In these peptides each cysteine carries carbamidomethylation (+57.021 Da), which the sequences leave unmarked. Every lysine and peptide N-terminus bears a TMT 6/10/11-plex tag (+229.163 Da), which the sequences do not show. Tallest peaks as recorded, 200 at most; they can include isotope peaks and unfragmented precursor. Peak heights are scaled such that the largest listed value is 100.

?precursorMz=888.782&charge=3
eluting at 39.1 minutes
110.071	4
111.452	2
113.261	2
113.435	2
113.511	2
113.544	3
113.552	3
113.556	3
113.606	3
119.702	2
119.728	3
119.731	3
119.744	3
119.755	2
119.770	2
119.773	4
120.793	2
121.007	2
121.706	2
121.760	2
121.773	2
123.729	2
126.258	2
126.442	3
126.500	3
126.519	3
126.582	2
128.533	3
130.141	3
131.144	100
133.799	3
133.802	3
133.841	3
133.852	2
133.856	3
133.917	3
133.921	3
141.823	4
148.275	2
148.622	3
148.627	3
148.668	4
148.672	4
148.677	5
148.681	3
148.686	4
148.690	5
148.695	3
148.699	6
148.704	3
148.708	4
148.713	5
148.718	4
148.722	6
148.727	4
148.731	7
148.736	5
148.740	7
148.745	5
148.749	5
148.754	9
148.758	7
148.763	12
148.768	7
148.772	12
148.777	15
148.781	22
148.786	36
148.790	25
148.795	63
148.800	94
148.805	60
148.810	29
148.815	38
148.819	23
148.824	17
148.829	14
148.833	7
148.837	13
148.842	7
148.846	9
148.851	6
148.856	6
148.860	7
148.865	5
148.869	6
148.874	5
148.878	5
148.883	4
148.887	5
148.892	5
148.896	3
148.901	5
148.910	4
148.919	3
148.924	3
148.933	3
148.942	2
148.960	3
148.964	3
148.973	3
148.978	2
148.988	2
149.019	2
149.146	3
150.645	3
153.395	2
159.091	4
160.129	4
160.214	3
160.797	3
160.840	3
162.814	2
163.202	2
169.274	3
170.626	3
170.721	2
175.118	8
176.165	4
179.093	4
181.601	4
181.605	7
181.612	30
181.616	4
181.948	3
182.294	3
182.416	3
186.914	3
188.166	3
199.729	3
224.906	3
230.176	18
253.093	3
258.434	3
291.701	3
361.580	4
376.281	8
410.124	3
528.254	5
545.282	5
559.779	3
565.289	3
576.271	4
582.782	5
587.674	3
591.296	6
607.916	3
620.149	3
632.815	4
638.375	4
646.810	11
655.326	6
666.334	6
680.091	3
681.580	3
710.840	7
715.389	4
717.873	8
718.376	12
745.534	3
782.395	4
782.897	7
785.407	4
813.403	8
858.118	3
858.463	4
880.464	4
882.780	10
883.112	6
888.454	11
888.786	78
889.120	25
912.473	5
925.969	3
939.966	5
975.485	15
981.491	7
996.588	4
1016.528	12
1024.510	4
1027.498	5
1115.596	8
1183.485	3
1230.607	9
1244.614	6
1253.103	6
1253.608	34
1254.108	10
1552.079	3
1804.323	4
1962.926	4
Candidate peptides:
1) DGYTFVS(fo)HQQEVGTGYFDK (40%)
Matched peaks: 110.07 [imm H], 130.14 [tag reporter], 131.14 [tag reporter], 376.28 [y1], 565.29 [b3], 582.78 [b8 2+], 638.38 [y3], 646.81 [b9 2+], 666.33 [b4], 710.84 [b10 2+], 785.41 [a5], 813.40 [b5], 858.46 [y5], 882.78 [prec-H2O 3+], 883.11 [prec-H2O 3+ 13C], 912.47 [b6], 1016.53 [y7], 1027.50 [b7], 1115.60 [y8]

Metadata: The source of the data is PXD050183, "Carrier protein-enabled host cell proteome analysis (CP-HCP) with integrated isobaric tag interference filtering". Origin (species): Escherichia coli. Proteolysis was carried out with trypsin. Fragmentation by HCD; spectra measured on Orbitrap Fusion.